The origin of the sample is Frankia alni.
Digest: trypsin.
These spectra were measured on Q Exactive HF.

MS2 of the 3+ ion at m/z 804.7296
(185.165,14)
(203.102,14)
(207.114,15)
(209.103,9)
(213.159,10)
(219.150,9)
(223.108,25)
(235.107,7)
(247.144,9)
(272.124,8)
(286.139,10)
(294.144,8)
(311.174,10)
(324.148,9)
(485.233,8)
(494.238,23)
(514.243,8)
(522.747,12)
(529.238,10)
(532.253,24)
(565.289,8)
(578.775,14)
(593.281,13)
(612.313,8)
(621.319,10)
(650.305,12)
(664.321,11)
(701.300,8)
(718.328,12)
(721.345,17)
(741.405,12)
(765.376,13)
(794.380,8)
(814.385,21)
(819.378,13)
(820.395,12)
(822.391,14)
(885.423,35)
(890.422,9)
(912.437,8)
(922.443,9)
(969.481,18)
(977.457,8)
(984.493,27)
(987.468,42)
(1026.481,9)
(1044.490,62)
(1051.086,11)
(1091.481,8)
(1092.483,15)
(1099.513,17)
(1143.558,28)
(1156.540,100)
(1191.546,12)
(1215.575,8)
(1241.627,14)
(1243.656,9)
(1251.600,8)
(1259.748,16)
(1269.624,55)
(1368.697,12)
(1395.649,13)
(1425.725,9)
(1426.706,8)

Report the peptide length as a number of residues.
24 residues in total.

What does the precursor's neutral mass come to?
2411.167 Da. Working: subtract the proton mass 1.00728 from the m/z, then multiply by 3.

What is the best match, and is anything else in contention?
SFQGSHGLAVDGIVGPATWHATFG
Match confidence: firm

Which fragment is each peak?
int. IV-CO = 185.165, a2 = 207.114, int. HA = 209.103, int. IV = 213.159, y2 = 223.108, b2 = 235.107, int. VDG = 272.124, int. AVD = 286.139, int. WH = 324.148, y9-H2O²⁺ = 485.233, y9²⁺ = 494.238, y5-H2O = 514.243, y10²⁺ = 522.747, y5 = 532.253, b12²⁺ = 578.775, int. PATWH = 593.281, int. PATWHA = 664.321, b7 = 701.300, y6 = 718.328, b8 = 814.385, y7 = 819.378, b9 = 885.423, y8 = 890.422, b10 = 984.493, y9 = 987.468, y10-H2O = 1026.481, y10 = 1044.490, b11 = 1099.513, y11 = 1143.558, b12 = 1156.540, a13 = 1241.627, b13 = 1269.624, b14 = 1368.697, b15 = 1425.725

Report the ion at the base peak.
Assignment for m/z 1156.540: b12, i.e. the first 12 residues (SFQGSHGLAVDG), charge 1+.

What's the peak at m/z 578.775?
m/z 578.775: b12²⁺, the first 12 residues (SFQGSHGLAVDG), charge 2+.

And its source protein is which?
N-acetylmuramoyl-L-alanine amidase (Autolysin) (FRAAL6657, Q0RBA6), residues 210 to 233.